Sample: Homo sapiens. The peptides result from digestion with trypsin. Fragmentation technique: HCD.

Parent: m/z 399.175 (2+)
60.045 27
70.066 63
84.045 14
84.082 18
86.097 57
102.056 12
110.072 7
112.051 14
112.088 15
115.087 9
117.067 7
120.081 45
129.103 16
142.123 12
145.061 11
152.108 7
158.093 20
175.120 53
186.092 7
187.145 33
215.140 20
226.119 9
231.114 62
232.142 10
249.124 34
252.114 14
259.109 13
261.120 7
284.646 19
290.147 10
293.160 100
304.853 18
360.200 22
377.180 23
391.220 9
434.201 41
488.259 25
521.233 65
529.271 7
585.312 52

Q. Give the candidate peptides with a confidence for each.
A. EFSGSDR
Estimated confidence: near certain

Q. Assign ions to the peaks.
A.
175.120 → y1
290.147 → y2
377.180 → y3
434.201 → y4
521.233 → y5
261.120 → y5(2+)
158.093 → y1-NH3
252.114 → y5-H2O(2+)
259.109 → b2-H2O
102.056 → a1
249.124 → a2
60.045 → imm. S
84.045 → imm. E-H2O
112.088 → imm. R-NH3
120.081 → imm. F

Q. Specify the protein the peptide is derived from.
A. Xin actin-binding repeat-containing protein 2 (XIRP2, A4UGR9), residues 2631 to 2637 (other genes whose proteins hold it: 1).